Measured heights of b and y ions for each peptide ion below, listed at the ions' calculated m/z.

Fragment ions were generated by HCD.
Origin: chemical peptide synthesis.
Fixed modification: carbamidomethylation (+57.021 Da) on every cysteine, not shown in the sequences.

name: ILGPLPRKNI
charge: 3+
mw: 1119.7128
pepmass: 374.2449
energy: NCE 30
Mz: [132.102,227.175,246.145,314.200,370.742,374.247,419.269,447.780,504.322,530.341,627.394,740.478,837.531,894.552]
intensity: [0.06,0.07,0.03,0.05,0.02,0.01,0.24,0.85,0.25,0.02,1.00,0.18,0.08,0.11]
annotation: ["y1+","b2+","y2+","y5++","y6++","b7++","y7++","y8++","y9++","y4+","y5+","y6+","y7+","y8+"]

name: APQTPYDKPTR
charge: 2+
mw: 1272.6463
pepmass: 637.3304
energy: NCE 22
Mz: [169.097,175.119,297.156,373.219,398.203,438.732,489.256,501.314,553.285,601.812,773.346,876.457,901.441,977.505,1105.564]
intensity: [0.08,0.07,0.09,0.16,0.54,0.05,0.06,0.68,0.51,0.86,0.55,1.00,0.11,0.36,0.13]
annotation: ["b2+","y1+","b3+","y3+","b4+","y7++","y8++","y4+","y9++","y10++","b7+","y7+","b8+","y8+","y9+"]

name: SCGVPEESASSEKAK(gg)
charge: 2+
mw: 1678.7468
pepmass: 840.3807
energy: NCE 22
Mz: [248.070,261.156,305.091,332.193,404.160,460.288,638.804,676.362,688.339,716.849,759.298,763.394,834.432,917.367,921.464,1050.506,1179.549,1276.602,1348.568,1419.606,1432.691]
intensity: [0.07,0.05,0.19,0.02,0.38,0.02,0.37,0.02,0.02,0.07,0.03,0.04,0.04,0.02,0.06,0.04,0.02,1.00,0.02,0.03,0.02]
annotation: ["b2+","y1+","b3+","y2+","b4+","y3+","y11++","y5+","y12++","y13++","b7+","y6+","y7+","b9+","y8+","y9+","y10+","y11+","b13+","b14+","y13+"]

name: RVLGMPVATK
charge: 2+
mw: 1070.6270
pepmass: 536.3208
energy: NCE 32
Mz: [147.113,248.160,256.177,279.165,319.198,327.691,369.261,377.226,412.744,418.266,426.282,463.268,515.319,557.323,654.376,703.381,753.444,816.465,824.481,915.533,925.529]
intensity: [0.66,0.73,0.02,0.03,0.41,0.35,0.03,0.12,0.08,0.01,0.07,0.06,0.18,1.00,0.04,0.04,0.74,0.04,0.98,0.04,0.39]
annotation: ["y1+","y2+","b2+","b5++","y3+","b6++","b3+","b7++","b8++","y4+","b4+","b9++","y5+","b5+","b6+","y7+","b7+","y8+","b8+","y9+","b9+"]

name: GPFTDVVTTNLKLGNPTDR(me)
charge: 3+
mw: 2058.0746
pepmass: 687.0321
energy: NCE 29
Mz: [155.081,189.135,302.150,403.198,457.756,502.262,514.298,518.225,571.320,616.305,617.293,621.844,672.367,673.326,716.361,721.902,722.396,771.436,786.410,828.949,879.473,914.505,953.007,1141.632,1242.680,1343.728]
intensity: [0.47,0.16,0.22,0.13,0.03,0.13,0.02,0.09,0.08,0.07,0.12,0.15,0.47,0.34,0.02,0.60,0.45,0.40,0.29,0.61,1.00,0.23,0.52,0.03,0.03,0.03]
annotation: ["b2+","y1+","b3+","b4+","y8++","y4+","y9++","b5+","y10++","y5+","b6+","y11++","y12++","y6+","b7+","y13++","b14++","y14++","y7+","y15++","y16++","y8+","y17++","y10+","y11+","y12+"]